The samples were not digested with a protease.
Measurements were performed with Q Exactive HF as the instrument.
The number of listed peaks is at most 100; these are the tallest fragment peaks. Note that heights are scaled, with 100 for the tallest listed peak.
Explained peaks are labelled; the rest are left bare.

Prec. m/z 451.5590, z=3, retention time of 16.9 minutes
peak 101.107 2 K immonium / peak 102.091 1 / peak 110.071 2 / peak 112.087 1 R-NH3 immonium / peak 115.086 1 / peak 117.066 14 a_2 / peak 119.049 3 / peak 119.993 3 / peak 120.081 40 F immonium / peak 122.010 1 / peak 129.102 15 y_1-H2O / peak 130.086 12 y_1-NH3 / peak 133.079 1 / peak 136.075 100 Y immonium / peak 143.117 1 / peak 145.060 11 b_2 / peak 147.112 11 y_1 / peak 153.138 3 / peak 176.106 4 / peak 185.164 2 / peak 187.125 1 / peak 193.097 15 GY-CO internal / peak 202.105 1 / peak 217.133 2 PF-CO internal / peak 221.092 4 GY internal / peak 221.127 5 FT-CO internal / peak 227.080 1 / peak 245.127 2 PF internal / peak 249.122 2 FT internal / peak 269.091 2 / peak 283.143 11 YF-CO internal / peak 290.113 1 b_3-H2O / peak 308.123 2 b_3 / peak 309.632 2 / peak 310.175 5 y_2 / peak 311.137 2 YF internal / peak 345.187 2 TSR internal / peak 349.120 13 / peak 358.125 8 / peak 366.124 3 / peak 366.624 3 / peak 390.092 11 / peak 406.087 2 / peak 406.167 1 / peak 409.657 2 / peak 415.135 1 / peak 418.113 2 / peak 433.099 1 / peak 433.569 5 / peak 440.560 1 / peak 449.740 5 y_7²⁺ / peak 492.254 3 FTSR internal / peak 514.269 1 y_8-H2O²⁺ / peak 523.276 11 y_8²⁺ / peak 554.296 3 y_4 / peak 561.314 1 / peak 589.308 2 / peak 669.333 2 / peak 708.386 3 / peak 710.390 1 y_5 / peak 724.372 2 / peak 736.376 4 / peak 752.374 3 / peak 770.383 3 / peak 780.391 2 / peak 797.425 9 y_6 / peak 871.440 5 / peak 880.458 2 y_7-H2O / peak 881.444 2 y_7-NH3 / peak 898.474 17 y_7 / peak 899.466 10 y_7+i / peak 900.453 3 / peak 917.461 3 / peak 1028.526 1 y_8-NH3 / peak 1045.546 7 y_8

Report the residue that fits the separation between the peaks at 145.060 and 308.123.
The difference is 163.063, which corresponds to tyrosine (Y), residue mass 163.063.

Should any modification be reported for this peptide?
Modifications to report: none.

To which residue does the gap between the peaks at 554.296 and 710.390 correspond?
Observed 156.094, residue mass 156.101, matched to arginine (R).

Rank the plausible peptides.
SGYFTSRPFYK - almost certain

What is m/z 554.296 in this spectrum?
The peak at m/z 554.296 is assigned to y_4, which represents the last 4 residues (PFYK), charge 1+.